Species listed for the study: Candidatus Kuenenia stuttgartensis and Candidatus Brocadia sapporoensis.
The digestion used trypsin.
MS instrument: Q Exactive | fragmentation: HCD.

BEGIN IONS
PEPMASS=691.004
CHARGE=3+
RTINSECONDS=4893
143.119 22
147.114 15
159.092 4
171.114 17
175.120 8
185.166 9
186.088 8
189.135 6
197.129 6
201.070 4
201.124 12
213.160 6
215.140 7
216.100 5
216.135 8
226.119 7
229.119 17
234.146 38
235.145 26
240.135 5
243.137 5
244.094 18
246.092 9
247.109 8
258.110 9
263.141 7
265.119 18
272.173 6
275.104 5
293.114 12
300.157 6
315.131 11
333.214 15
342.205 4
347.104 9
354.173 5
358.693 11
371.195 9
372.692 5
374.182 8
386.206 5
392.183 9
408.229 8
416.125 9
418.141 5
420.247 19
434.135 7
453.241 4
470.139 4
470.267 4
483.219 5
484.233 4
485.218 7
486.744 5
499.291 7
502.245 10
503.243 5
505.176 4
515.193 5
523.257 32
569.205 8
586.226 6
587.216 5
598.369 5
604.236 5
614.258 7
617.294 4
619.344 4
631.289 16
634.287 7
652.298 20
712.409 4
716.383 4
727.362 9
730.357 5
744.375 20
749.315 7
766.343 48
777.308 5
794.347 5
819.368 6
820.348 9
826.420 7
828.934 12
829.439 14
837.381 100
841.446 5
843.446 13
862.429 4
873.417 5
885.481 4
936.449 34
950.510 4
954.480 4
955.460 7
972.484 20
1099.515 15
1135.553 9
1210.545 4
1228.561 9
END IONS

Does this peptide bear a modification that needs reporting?
The answer is no.

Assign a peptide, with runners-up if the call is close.
MNKQELVEYVANECSVSK
Match probability: 99%

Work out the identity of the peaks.
  143.119 internal-VA-CO
  147.114 y1
  171.114 internal-VA
  185.166 internal-LV-CO
  186.088 internal-AN
  201.124 internal-VE-CO
  213.160 internal-LV
  215.140 internal-EL-CO
  216.100 internal-NE-CO
  216.135 y2-H2O
  229.119 internal-VE
  234.146 y2
  235.145 internal-YV-CO
  243.137 internal-EL
  244.094 internal-NE
  246.092 b2
  258.110 internal-QE
  263.141 internal-YV
  265.119 internal-EY-CO
  275.104 internal-EY-H2O
  293.114 internal-EY
  315.131 internal-ANE
  333.214 y3
  342.205 internal-ELV
  347.104 internal-NEC
  371.195 internal-QEL
  372.692 b6²⁺
  386.206 internal-KQE
  392.183 internal-VEY
  418.141 internal-ANEC
  420.247 y4
  434.135 internal-NECS
  484.233 b4-H2O
  485.218 b4-NH3
  486.744 b8²⁺
  499.291 internal-KQEL
  502.245 b4
  523.257 y5
  614.258 b5-NH3
  631.289 b5
  634.287 y6-H2O
  652.298 y6
  716.383 a6
  744.375 b6
  749.315 y7-NH3
  766.343 y7
  819.368 y8-H2O
  820.348 y8-NH3
  826.420 b7-NH3
  837.381 y8
  843.446 b7
  936.449 y9
  954.480 b8-H2O
  955.460 b8-NH3
  972.484 b8
  1099.515 y10
  1135.553 b9
  1210.545 y11-H2O
  1228.561 y11